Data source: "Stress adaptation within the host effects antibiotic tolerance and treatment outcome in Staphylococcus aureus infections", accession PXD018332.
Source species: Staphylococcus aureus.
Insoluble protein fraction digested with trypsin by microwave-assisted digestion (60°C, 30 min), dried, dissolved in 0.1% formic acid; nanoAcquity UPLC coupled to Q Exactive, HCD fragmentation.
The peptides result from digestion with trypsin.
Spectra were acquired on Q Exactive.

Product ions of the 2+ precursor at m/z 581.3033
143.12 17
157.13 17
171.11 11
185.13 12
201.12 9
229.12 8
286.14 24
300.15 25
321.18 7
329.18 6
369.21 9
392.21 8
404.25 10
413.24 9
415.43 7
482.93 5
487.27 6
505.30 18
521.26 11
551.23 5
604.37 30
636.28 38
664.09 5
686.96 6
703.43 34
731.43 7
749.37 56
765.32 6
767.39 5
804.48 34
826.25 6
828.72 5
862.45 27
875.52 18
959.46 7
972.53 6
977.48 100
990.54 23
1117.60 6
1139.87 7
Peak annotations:
m/z 321.18: y3
m/z 392.21: y4
m/z 521.26: y5
m/z 636.28: y6
m/z 749.37: y7
m/z 862.45: y8
m/z 977.48: y9
m/z 185.13: b2
m/z 300.15: b3
m/z 413.24: b4
m/z 959.46: y9-H2O
m/z 157.13: a2
m/z 201.12: int ID-CO
m/z 229.12: int ID
Proposed peptide: AIDLIDEASSK
Chance of being right: 99%
Elemental formula: C49H84N12O20; Calculated mass: 1160.5925 Da; Matched intensity: 52%; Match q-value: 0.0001; From protein: ATP-dependent Clp protease ATP-binding subunit ClpC (clpC, Q99W78); Position in protein: 391-401; Species: Staphylococcus aureus
Likely also present: GLDATVVTSVAK, 2+, precursor 580.83. Ions: b2 171.11, b3 286.14, y4 404.25, y5 505.30, y6 604.37, y7 703.43, y8 804.48, y9 875.52, y10 990.54